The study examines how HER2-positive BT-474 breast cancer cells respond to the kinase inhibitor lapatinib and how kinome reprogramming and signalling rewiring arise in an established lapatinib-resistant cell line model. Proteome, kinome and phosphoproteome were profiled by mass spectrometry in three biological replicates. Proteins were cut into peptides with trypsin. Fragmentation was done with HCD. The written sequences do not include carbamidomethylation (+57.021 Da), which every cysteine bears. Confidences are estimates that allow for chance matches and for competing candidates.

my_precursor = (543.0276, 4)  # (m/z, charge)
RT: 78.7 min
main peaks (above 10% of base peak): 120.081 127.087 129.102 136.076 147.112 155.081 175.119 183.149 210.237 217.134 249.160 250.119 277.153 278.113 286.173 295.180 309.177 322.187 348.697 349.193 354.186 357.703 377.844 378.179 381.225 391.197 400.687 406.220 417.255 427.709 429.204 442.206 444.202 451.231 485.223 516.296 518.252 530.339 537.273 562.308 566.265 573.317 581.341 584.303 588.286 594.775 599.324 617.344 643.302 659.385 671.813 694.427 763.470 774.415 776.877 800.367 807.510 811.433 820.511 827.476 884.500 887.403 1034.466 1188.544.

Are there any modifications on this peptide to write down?
Yes, the peptide has oxidation on M3.

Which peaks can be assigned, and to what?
{"y11++": 643.302, "b5": 617.344, "y12++": 671.813, "y6": 800.367, "y9++": 566.265, "y11+++": 429.204, "y10++": 594.775, "b6++": 357.703, "b6-H2O++": 348.697, "y7": 887.403, "b2-NH3++": 120.081, "internal GP-CO": 127.087, "b8": 884.500, "internal GP": 155.081, "y1": 175.119, "y4": 588.286, "b5++": 309.177, "y2": 322.187, "y7++": 444.202, "b6-NH3++": 349.193, "b7": 827.476, "y14++": 776.877, "y8": 1034.466, "y10": 1188.544, "y9+++ 13C": 378.179, "b4": 516.296, "y3": 451.231, "y6++": 400.687, "y14+++": 518.252, "y9+++": 377.844}

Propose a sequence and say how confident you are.
  VRM[Oxidation]LTPLGPGPFSPDHEFR, probability 0.99

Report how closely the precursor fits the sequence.
The calculated m/z is 543.0282, so the error is -1.1 ppm.

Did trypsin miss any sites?
missed=1; after R2.